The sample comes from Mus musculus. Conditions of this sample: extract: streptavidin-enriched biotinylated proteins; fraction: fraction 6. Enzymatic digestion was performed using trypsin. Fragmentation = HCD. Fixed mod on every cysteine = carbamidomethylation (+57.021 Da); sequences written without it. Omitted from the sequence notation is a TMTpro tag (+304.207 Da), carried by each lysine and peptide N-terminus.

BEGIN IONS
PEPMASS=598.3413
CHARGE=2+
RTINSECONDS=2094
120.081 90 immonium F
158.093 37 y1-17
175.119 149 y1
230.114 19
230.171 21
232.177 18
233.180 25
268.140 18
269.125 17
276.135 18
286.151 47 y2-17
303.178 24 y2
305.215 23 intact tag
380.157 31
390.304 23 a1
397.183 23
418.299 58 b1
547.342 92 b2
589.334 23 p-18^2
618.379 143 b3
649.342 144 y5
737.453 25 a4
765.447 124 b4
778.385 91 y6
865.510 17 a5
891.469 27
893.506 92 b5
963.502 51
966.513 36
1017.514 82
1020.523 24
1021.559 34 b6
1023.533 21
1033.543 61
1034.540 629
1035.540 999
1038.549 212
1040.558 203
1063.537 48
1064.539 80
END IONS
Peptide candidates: {"LEAFQQR": "99%"}
Elemental formula: C47[13C]7H87N13[15N]2O15; Precursor error: -0.1 ppm; Share of listed intensity explained: 32%; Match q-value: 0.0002